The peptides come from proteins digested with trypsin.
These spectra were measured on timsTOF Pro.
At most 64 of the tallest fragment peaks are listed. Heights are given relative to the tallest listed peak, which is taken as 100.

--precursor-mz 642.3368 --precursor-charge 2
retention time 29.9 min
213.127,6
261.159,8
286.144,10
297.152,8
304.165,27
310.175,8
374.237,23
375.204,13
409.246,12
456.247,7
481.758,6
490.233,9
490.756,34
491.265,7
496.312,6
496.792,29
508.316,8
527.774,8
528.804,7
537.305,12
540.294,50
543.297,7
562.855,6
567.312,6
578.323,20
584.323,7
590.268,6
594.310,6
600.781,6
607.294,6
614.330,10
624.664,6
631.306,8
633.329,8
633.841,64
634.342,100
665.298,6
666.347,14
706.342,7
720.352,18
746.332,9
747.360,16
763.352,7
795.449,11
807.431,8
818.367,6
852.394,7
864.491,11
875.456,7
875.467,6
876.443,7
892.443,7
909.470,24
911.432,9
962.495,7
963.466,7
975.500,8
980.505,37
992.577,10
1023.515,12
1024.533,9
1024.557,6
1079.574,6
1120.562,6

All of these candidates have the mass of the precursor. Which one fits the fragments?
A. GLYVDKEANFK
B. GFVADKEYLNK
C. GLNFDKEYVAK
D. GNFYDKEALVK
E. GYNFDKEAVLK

Selected: B, GFVADKEYLNK. The counts of b and y ions that match are 1 for A, 14 for B, 0 for C, 0 for D and 0 for E.

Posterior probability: 0.99
Fragment assignments: 261.16 y2, 304.17 b3, 374.24 y3, 375.20 b4, 481.76 y8-H2O^2, 490.23 b5, 490.76 y8^2, 537.31 y4, 540.29 y9^2, 633.33 precursor-H2O^2, 666.35 y5, 747.36 b7, 892.44 y7-NH3, 909.47 y7, 962.50 y8-H2O, 963.47 y8-NH3, 980.51 y8, 1023.52 b9, 1079.57 y9